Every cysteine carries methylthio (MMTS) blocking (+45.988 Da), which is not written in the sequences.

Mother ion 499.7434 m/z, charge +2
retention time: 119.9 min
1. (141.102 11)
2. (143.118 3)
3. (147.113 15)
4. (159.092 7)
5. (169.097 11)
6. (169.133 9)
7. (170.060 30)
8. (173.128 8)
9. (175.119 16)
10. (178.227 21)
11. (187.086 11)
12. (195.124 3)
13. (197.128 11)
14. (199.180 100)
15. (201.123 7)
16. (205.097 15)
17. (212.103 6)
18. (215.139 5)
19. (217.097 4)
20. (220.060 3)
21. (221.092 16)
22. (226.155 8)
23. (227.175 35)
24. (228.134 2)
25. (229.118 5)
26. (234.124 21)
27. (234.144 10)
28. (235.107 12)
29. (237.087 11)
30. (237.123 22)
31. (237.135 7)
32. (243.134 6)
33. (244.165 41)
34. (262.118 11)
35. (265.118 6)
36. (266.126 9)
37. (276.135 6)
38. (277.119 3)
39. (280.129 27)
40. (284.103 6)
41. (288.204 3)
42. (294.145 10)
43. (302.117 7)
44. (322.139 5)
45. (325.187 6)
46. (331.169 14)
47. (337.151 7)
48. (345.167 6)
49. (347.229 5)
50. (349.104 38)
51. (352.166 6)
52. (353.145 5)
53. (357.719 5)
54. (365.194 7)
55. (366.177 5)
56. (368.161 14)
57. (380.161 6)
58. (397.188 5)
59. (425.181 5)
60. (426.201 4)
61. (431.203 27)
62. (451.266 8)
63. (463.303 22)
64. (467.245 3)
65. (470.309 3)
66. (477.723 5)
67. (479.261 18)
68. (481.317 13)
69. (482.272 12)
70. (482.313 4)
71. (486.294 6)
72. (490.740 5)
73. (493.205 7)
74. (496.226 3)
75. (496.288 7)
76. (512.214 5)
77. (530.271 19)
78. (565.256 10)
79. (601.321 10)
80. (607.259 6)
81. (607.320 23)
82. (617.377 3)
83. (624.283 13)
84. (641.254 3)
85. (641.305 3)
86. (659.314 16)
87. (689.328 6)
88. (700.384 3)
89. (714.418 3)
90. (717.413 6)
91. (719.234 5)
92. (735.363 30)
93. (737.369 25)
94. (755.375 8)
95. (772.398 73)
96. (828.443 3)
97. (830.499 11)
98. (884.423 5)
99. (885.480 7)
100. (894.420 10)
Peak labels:
147.113  y1 +K
234.144  y2 +S
347.229  y3 +L
496.226  y4 +C
624.283  y5 +Q
737.369  y6 +I
262.118  b2 +NF
607.259  y5-NH3
234.124  a2
490.740  prec-H2O 2+
Sequences that fit:
1. NFIQCLSK - 0.90
Formula: C43H71N11O12S2
Bond coverage: 6 of 7
Precursor neutral mass: 997.472 Da
Residues whose order the peaks leave open: N1-F2

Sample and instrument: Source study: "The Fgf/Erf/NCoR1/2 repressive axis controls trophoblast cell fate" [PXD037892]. Sample source (organism): Mus musculus. Experimental condition: strain: TSGFP trophoblast stem cell line; material: trophoblast stem cells; genotype: Tbl1x-3xFlag overexpression; treatment: PD0325901; dose: 3 µM; extract: anti-FLAG co-immunoprecipitation of nuclear extract, on-bead digest; method: Orbitrap Fusion Lumos. Proteolysis: trypsin. For these spectra the fragmentation method was HCD.